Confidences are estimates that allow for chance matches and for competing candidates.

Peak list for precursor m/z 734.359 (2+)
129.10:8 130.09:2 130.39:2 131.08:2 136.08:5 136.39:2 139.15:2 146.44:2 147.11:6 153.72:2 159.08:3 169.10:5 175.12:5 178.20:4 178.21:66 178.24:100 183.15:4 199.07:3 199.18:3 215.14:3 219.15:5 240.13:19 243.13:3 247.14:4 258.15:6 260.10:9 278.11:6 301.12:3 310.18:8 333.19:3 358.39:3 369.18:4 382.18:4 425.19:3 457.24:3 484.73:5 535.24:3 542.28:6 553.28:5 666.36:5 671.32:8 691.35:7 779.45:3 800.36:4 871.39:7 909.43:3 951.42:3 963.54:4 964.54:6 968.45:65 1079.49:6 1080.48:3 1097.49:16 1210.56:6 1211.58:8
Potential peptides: {"GTVIEPAEEFYGR": 0.99}
Chemical formula: C66H98N16O22 | Theoretical neutral mass: 1466.7042 Da | Cleavages seen: 9 of 12 | Precursor neutral mass: 1466.703 Da | Peptide ends: one end was not made by the enzyme
Labelled peaks: 968.45 = y8; 240.13 = b3-H2O; 1097.49 = y9; 1211.58 = y10 13C; 671.32 = y5; 871.39 = y7; 1210.56 = y10; 542.28 = y4; 1079.49 = y9-H2O; 258.15 = b3; 175.12 = y1; 136.08 = imm(Y); 484.73 = y8 2+; 800.36 = y6; 159.08 = b2; 951.42 = y8-NH3; 131.08 = a2

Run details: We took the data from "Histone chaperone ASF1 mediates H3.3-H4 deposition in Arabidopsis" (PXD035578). Derived from Arabidopsis thaliana. Sample details: strain: Col-0; method: IP-MS, 140 min gradient, Orbitrap. Proteins were subjected to digestion with trypsin. Fragmentation technique: HCD.